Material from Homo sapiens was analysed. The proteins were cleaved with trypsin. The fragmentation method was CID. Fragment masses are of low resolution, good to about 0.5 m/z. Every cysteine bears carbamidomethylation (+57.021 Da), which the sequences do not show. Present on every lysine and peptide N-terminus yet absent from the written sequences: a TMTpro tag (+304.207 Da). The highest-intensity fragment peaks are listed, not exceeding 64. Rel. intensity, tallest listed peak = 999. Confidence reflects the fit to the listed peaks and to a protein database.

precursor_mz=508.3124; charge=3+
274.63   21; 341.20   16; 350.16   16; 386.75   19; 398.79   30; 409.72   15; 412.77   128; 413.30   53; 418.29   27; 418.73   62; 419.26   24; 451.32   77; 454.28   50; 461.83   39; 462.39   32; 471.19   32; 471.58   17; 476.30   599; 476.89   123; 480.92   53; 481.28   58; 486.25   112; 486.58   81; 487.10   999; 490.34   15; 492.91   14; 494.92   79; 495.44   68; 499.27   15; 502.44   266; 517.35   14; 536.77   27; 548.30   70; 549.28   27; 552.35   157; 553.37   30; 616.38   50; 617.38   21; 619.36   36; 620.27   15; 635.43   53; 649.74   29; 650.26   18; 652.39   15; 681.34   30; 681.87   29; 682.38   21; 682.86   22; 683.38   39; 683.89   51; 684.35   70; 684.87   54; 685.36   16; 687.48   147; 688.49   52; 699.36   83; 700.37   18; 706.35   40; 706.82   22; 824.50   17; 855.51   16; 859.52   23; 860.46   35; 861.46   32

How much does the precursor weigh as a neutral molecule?
Neutral mass: 1521.915 Da; formula: (m/z − 1.00728) × 3.

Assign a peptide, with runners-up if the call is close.
LVVAHM[Oxidation]TK (99%)

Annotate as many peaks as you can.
{"prec-H2O^3": 502.44, "y2": 552.35, "b4": 687.48, "b5^2": 412.77, "b6^2": 486.25, "y3": 699.36, "y1": 451.32, "y4^2": 418.73, "b4+i": 688.49, "y5^2": 454.28, "b3": 616.38, "y3-H2O": 681.34, "b1": 418.29, "b7^2": 536.77, "b3+i": 617.38, "y3+i": 700.37, "b5": 824.50}

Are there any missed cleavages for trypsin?
None were missed.

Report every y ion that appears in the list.
y1, y2, y3, y4 and y5.